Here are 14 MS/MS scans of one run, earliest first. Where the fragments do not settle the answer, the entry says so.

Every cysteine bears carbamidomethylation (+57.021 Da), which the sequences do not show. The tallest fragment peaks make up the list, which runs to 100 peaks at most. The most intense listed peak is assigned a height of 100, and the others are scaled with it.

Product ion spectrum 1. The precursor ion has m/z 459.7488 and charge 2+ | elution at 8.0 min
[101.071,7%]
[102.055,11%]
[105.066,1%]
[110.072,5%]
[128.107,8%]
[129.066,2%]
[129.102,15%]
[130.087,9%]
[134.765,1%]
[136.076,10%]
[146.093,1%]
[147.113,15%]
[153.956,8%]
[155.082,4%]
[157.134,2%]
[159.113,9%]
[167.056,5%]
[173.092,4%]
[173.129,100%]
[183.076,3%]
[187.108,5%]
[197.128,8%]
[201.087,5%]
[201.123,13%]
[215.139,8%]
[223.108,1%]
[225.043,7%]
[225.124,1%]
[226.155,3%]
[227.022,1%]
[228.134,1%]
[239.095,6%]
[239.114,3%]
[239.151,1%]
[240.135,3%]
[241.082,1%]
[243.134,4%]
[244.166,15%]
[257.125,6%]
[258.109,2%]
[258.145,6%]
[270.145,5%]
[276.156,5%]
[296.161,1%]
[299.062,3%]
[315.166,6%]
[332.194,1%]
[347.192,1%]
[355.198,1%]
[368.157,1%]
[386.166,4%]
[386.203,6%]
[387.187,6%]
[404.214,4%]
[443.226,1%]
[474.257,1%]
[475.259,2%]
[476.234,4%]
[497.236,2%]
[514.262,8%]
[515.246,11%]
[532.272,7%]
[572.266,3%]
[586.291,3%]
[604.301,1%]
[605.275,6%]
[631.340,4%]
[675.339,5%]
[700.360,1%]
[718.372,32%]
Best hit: SISVQQEK (fairly confident)
Mods: none | Calculated mass: 917.4818 Da | Stretches of unproven order: S1-I2
Peak assignments:
101.071	imm(Q)
102.055	imm(E)
129.102	y1-H2O
130.087	y1-NH3
147.113	y1
159.113	int. SV-CO
173.129	a2
187.108	int. SV
201.123	b2
228.134	int. VQ
257.125	int. QQ
258.109	int. QE
258.145	y2-H2O
270.145	b3-H2O
276.156	y2
315.166	int. SVQ
368.157	int. QQE-H2O
386.166	int. QQE
386.203	y3-H2O
387.187	y3-NH3
404.214	y3
443.226	int. SVQQ
514.262	y4-H2O
515.246	y4-NH3
532.272	y4
631.340	y5
700.360	y6-H2O
718.372	y6

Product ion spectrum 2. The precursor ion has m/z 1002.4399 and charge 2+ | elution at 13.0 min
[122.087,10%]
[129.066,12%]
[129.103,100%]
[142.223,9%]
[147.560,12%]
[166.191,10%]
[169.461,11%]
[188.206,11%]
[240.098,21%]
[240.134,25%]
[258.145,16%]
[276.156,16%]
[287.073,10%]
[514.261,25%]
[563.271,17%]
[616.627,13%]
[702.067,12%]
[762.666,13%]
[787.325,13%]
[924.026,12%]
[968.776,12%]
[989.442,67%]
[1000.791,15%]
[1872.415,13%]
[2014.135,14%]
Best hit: [+42.0106]-SQKQEEENPAEETGEEK (fairly confident)
Mods: acetylation on the N-terminus | Calculated mass: 2002.8603 Da | Source protein: Alpha-endosulfine (Ensa, P60840) | Taxon: Mus musculus | Stretches of unproven order: S1-Q4, E5-N8, P9-E12, T13-E15, E16-K17
Peak assignments:
129.103	y1-H2O
240.098	b2-H2O
258.145	y2-H2O
276.156	y2
514.261	b4
563.271	y5
989.442	y9

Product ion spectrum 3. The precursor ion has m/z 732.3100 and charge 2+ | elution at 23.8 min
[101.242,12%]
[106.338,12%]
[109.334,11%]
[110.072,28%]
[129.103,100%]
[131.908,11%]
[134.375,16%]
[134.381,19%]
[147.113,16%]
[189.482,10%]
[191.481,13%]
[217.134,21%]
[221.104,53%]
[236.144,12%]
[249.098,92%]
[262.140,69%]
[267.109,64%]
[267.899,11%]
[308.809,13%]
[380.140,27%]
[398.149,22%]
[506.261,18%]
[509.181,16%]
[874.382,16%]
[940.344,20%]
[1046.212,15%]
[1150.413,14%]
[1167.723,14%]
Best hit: EHMEETSNPFKD (fairly confident)
Mods: none | Calculated mass: 1462.6035 Da | Source protein: N-acetylglucosamine-1-phosphodiester alpha-N-acetylglucosaminidase (Nagpa, Q8BJ48) | Taxon: Mus musculus | Stretches of unproven order: E1-H2, E4-N8, P9-F10, K11-D12
Peak assignments:
110.072	imm(H)
249.098	b2-H2O
262.140	y2
267.109	b2
380.140	b3-H2O
398.149	b3
506.261	y4
509.181	b4-H2O
940.344	b8-H2O

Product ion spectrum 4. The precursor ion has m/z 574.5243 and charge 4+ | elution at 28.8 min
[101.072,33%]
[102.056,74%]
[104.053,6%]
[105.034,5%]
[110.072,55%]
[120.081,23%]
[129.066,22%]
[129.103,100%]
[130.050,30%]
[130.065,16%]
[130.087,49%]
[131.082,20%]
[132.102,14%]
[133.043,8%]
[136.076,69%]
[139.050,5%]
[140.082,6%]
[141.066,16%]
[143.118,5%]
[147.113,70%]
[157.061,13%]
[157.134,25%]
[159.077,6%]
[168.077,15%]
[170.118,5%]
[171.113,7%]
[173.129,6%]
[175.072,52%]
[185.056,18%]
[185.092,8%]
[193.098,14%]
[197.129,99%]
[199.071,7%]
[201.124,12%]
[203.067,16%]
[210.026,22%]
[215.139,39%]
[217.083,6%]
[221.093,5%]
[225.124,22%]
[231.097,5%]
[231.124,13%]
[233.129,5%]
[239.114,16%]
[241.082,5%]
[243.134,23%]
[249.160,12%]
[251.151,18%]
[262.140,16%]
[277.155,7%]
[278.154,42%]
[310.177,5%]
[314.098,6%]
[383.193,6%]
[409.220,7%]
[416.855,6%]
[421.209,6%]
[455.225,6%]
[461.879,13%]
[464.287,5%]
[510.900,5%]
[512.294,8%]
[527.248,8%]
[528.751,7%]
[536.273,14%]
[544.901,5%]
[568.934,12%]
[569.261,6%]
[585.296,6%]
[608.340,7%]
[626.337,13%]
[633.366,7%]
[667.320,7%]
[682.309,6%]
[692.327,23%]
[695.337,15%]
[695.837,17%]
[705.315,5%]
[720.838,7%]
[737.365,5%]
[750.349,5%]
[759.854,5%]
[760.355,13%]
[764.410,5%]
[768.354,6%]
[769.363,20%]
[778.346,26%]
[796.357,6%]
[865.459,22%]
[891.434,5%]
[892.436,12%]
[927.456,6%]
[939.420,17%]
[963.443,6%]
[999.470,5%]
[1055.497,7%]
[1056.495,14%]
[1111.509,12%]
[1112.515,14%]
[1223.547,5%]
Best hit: ELGTLHTEETQEGSQKHEEL (fairly confident)
Mods: none | Calculated mass: 2294.0662 Da | Source protein: UDP-glucose:glycoprotein glucosyltransferase 1 (Uggt1, Q6P5E4) | Taxon: Mus musculus | Stretches of unproven order: E1-L2, G3-Q11, G13-K16, H17-E19
Peak assignments:
101.072	imm(Q)
102.056	a1
110.072	imm(H)
132.102	y1
215.139	a2
225.124	b2-H2O
243.134	b2
383.193	b4-H2O
455.225	y8-H2O++
527.248	y4
528.751	y9++
927.456	y8
939.420	y16-NH3++
1056.495	y9

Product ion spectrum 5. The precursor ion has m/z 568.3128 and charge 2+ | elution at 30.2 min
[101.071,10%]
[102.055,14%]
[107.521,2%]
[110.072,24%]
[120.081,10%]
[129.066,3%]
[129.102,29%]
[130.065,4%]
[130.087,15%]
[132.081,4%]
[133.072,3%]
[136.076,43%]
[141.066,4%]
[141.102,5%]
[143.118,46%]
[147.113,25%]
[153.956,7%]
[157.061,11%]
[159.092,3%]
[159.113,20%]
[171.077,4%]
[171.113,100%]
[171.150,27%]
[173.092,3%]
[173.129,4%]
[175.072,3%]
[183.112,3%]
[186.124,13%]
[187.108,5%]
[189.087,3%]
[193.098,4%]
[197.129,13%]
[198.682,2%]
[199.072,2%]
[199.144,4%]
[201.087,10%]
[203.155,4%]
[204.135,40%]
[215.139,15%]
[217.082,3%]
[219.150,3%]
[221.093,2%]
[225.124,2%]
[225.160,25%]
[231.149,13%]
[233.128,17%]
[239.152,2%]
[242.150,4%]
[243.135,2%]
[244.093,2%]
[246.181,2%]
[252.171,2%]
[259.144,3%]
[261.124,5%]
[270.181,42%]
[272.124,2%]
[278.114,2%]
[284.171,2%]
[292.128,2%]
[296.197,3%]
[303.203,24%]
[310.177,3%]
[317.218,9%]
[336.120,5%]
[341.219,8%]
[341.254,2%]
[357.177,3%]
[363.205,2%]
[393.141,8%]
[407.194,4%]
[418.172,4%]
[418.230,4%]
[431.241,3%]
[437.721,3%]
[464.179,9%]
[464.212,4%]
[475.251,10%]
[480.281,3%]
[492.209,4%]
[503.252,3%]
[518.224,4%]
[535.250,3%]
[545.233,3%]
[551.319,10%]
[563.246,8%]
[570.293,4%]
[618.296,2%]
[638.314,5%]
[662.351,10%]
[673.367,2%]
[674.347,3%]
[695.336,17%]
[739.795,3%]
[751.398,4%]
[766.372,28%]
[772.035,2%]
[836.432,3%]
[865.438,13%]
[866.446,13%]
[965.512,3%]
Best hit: no peptide assigned

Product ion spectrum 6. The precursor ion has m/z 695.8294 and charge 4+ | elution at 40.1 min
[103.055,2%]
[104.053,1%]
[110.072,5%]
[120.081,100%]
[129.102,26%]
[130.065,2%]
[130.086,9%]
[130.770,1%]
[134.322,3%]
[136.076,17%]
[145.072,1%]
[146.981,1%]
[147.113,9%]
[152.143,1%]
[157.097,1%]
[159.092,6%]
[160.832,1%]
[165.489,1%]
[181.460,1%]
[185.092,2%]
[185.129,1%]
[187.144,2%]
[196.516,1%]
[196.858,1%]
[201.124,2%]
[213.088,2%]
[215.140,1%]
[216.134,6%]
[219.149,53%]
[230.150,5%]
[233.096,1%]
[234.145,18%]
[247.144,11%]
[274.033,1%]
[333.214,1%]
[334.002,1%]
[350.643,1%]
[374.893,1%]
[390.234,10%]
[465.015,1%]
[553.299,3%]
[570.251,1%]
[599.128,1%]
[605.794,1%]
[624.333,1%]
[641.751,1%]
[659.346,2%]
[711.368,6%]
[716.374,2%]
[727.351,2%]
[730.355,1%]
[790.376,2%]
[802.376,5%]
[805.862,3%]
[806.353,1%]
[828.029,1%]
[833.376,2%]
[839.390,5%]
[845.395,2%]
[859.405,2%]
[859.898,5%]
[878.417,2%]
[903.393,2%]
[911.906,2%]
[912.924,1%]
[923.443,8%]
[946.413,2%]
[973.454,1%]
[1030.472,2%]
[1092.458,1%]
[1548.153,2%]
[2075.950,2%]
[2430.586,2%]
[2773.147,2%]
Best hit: no confident match

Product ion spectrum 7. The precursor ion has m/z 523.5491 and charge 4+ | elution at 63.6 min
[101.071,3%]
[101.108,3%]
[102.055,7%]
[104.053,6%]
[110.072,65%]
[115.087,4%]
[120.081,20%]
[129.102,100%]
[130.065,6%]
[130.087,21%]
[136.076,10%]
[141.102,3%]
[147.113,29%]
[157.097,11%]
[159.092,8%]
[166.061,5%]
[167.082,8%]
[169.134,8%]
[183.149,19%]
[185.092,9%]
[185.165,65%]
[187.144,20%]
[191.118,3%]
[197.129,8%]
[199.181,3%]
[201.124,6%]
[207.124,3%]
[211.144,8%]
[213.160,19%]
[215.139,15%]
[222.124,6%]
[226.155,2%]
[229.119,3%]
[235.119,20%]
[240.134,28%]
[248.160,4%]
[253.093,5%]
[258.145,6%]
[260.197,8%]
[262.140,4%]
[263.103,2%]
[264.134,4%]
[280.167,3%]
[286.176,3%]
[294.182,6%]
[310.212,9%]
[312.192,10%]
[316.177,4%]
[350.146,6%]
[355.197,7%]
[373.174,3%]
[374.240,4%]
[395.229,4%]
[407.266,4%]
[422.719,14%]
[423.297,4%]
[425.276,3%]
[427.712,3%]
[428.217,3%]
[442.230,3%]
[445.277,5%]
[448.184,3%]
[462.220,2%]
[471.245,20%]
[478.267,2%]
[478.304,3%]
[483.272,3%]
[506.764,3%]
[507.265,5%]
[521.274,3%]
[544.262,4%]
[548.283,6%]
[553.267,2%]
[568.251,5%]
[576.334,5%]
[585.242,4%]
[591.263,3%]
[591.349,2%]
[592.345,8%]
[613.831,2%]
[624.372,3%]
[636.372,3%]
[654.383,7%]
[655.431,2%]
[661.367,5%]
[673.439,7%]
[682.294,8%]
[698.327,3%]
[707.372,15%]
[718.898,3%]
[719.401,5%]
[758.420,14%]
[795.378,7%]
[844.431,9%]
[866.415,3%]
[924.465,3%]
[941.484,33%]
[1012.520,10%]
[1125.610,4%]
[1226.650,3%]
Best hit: no confident match

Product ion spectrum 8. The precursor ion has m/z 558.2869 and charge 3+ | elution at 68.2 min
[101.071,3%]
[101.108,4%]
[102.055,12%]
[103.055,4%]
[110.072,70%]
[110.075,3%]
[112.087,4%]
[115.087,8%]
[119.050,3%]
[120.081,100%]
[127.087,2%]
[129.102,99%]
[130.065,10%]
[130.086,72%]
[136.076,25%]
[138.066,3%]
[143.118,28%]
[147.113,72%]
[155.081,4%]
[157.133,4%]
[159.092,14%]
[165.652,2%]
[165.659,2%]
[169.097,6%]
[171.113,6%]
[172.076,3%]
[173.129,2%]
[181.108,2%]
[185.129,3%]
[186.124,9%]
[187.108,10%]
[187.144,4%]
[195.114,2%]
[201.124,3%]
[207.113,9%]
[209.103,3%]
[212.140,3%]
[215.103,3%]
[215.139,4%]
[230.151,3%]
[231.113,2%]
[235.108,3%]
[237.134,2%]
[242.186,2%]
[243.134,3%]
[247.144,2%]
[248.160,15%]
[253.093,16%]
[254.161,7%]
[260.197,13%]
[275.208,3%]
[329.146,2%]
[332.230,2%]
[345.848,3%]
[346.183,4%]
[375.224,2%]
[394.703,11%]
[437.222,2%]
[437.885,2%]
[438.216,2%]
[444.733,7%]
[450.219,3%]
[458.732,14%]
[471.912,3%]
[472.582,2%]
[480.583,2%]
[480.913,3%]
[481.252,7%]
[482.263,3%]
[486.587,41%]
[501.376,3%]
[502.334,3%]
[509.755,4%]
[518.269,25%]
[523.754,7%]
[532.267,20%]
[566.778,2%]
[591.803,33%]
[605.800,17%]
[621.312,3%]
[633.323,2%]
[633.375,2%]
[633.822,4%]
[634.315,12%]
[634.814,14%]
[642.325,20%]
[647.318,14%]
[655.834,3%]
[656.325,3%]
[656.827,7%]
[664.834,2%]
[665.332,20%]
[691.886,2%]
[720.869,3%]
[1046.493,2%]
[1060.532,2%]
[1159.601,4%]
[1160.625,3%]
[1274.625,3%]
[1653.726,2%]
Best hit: none found

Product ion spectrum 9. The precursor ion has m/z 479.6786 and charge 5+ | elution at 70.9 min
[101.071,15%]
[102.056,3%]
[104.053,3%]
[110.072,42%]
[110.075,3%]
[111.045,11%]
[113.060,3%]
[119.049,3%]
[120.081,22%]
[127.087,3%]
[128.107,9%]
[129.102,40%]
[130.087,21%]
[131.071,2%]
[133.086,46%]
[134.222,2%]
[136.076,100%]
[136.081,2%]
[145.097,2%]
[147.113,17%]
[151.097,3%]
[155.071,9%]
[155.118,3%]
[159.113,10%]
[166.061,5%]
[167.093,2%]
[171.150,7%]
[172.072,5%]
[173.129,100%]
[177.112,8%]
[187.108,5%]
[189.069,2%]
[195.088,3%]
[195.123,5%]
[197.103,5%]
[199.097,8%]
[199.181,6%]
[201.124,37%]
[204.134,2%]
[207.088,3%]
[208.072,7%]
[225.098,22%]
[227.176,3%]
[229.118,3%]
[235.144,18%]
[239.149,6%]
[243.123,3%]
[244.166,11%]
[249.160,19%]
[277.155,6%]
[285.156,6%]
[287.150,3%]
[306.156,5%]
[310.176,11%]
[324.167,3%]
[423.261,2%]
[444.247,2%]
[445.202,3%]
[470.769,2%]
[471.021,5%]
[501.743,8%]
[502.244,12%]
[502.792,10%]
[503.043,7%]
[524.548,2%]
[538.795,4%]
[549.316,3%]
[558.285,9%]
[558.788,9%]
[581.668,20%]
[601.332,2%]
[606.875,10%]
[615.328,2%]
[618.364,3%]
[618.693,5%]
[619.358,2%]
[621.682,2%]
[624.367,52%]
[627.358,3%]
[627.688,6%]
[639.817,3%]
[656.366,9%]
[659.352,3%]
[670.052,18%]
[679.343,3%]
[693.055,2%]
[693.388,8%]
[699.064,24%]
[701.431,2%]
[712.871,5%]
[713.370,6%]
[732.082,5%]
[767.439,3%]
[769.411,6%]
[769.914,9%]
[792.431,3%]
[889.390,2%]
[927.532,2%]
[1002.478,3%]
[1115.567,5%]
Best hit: TVVSHPRYLELLERTSRPLK (fairly confident)
Mods: none | Calculated mass: 2393.3543 Da | Source protein: Clustered mitochondria protein homolog (Cluh, Q5SW19) | Taxon: Mus musculus | Stretches of unproven order: T1-V2, P6-E10, L11-R14, T15-L19
Peak assignments:
102.056	imm(E)
110.072	imm(H)
129.102	y1-H2O
130.087	y1-NH3
136.076	imm(Y)
147.113	y1
159.113	int. VS-CO
173.129	a2
187.108	int. VS
197.103	int. SH-CO
199.181	int. LL-CO
201.124	b2
207.088	int. SH-H2O
225.098	int. SH
227.176	int. LL
249.160	int. YL-CO
277.155	int. YL
306.156	int. VSH-H2O
324.167	int. VSH
606.875	y10++
624.367	y15+++
659.352	int. PRYLE
670.052	y16+++
699.064	y17+++
701.431	y6
732.082	y18+++
927.532	y15-NH3++

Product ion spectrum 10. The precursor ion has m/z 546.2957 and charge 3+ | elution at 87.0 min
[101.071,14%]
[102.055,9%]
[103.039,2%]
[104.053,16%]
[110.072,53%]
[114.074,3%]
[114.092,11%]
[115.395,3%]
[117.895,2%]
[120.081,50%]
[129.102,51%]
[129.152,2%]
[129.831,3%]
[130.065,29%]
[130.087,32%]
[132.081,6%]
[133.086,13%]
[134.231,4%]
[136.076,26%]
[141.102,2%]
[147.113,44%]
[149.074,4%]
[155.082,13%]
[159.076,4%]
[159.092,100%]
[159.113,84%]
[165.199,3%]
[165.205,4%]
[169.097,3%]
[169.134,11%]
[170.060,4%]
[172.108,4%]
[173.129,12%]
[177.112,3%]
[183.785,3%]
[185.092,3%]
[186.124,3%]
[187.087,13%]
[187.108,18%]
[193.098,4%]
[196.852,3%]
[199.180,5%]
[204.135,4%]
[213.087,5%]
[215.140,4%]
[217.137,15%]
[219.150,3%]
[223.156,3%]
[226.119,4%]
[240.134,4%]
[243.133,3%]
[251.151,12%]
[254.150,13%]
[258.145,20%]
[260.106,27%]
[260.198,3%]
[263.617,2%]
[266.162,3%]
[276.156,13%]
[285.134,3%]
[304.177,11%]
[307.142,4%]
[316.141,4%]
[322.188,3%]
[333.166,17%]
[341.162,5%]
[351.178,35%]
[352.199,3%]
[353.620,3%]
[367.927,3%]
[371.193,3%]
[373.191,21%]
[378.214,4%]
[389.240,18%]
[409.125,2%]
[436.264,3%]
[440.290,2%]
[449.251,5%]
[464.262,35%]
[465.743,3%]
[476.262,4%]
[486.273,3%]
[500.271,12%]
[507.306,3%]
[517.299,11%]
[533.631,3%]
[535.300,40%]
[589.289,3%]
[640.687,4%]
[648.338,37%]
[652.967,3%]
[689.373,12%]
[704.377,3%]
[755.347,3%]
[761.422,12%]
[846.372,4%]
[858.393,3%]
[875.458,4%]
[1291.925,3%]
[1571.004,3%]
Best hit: none found

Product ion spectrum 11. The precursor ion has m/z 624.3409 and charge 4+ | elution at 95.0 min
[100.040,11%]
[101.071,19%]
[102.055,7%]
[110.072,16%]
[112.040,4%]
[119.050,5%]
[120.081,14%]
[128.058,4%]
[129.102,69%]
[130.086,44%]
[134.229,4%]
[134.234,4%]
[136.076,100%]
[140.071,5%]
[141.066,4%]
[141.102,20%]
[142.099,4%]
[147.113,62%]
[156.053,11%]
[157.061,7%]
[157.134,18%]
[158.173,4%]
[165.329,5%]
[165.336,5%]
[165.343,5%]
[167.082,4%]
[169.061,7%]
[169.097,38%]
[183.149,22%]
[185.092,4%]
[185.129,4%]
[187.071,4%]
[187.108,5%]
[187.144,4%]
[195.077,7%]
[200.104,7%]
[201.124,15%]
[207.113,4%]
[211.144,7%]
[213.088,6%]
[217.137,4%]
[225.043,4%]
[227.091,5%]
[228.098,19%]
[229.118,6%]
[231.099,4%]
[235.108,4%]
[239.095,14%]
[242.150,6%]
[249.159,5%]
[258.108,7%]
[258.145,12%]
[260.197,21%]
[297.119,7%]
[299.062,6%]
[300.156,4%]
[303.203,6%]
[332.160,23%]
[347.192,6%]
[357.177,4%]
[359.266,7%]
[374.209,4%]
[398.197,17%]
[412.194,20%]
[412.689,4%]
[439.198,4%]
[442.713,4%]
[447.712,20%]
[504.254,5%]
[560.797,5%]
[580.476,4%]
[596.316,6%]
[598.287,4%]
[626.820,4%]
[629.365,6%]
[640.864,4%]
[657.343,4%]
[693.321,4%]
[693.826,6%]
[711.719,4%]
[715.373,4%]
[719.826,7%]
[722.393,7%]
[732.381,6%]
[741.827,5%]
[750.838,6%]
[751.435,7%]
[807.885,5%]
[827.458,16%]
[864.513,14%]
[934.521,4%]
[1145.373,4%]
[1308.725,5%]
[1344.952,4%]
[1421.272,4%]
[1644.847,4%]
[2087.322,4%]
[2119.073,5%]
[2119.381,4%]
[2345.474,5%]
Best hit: unassigned

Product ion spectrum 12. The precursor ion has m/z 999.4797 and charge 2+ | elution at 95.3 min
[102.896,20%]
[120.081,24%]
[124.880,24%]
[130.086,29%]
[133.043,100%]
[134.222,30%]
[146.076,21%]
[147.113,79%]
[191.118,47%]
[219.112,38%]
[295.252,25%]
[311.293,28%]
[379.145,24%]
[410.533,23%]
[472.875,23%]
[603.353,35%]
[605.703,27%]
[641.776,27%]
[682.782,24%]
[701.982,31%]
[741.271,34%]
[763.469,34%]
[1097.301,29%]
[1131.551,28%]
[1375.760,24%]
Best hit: none found

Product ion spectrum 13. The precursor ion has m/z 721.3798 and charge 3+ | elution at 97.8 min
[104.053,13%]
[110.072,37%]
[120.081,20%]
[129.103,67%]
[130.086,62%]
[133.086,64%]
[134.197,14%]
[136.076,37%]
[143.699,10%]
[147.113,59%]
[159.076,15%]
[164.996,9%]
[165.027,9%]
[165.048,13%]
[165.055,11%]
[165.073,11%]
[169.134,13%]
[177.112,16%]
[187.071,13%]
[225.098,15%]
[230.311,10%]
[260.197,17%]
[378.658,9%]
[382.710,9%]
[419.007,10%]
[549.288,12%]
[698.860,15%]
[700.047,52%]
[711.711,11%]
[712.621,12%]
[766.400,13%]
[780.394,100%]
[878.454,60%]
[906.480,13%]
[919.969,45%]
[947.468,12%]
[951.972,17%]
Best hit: DADEAVRIAREIGYPVM[+15.9949]IK (fairly confident)
Mods: oxidation on M17 | Calculated mass: 2161.1201 Da | Source protein: Propionyl-CoA carboxylase alpha chain, mitochondrial (Pcca, Q91ZA3) | Taxon: Mus musculus | Stretches of unproven order: D1-A2, D3-R10, E11-G13, P15-V16
Peak assignments:
104.053	imm(M)
129.103	y1-H2O
130.086	y1-NH3
136.076	imm(Y)
147.113	y1
159.076	a2
187.071	b2
260.197	y2
549.288	b10++
698.860	b13++
700.047	precursor-CH4SO+++
780.394	b14++
878.454	b16++
951.972	b17++

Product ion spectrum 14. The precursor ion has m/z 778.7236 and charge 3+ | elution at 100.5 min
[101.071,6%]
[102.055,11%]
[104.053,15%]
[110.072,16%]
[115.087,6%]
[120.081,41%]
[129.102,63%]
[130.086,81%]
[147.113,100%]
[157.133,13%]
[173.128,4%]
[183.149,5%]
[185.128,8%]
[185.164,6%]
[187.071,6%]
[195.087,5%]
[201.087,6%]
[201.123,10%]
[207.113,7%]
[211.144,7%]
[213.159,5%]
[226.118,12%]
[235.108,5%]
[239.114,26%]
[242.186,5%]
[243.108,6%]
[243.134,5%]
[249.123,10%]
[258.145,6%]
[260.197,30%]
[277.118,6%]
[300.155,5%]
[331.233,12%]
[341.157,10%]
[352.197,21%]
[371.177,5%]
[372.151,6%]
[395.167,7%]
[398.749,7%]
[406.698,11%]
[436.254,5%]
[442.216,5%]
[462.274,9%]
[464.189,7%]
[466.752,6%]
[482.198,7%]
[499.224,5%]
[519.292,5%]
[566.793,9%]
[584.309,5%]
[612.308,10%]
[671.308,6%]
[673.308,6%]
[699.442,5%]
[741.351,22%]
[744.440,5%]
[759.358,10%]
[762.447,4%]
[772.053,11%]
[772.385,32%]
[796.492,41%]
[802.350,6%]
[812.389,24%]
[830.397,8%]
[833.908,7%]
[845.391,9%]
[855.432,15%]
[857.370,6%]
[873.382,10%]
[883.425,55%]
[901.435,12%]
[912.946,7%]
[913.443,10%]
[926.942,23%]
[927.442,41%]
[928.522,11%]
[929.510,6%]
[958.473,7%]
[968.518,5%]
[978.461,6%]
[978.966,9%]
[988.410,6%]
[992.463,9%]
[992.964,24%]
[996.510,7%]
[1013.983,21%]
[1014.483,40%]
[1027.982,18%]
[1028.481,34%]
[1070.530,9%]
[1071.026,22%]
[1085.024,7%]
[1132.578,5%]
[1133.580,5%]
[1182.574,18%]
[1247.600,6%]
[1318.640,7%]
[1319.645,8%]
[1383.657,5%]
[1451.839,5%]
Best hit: unassigned

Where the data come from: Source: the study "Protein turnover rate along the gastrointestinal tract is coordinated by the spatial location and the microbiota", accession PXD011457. This sample is of Mus musculus origin. Digestion enzyme: trypsin. Fragmentation: HCD.